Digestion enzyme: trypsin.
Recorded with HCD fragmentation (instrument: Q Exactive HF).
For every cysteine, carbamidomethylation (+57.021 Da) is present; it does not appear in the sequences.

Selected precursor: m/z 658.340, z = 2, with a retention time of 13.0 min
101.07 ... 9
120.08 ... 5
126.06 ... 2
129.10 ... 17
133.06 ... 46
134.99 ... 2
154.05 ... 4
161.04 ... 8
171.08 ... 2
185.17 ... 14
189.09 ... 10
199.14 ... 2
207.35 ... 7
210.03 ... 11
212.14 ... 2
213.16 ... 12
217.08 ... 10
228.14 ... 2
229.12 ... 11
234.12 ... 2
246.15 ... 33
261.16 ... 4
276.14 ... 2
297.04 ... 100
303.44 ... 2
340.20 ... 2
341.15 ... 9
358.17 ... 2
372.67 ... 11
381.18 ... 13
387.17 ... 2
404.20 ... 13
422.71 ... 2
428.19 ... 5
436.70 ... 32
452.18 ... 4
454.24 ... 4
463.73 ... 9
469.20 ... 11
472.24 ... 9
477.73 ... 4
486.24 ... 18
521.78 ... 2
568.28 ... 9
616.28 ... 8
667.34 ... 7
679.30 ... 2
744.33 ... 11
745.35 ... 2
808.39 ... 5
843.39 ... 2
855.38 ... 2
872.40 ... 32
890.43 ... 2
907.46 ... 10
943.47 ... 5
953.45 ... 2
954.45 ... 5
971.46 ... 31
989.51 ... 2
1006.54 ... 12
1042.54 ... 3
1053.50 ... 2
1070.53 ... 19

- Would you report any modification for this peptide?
  Yes, it bears oxidation on M2.

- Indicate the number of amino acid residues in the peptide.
  Length: 11 residues.

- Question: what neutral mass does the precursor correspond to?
  Computed: 1314.665 Da. Method: (m/z − 1.00728) × 2.

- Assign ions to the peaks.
  101.07 is imm(Q), 133.06 is y1, 185.17 is internal VI-CO, 199.14 is internal VV, 212.14 is b2-CH4SO, 213.16 is internal VI, 228.14 is y2-H2O, 229.12 is y2-NH3, 246.15 is y2, 276.14 is b2, 340.20 is b3-CH4SO, 341.15 is internal QPD, 372.67 is b6²⁺, 387.17 is b3-NH3, 404.20 is b3, 428.19 is b7-NH3²⁺, 436.70 is b7²⁺, 469.20 is internal QPDQ, 486.24 is b8²⁺, 568.28 is internal PDQQV, 616.28 is b5, 667.34 is internal PDQQVV, 744.33 is b6, 808.39 is b7-CH4SO, 855.38 is b7-NH3, 872.40 is b7, 907.46 is b8-CH4SO, 943.47 is a8, 953.45 is b8-H2O, 954.45 is b8-NH3, 971.46 is b8, 1006.54 is b9-CH4SO, 1042.54 is a9, 1053.50 is b9-NH3, 1070.53 is b9

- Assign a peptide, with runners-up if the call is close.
  KM(ox)QPDQQVVIN
Confidence: firm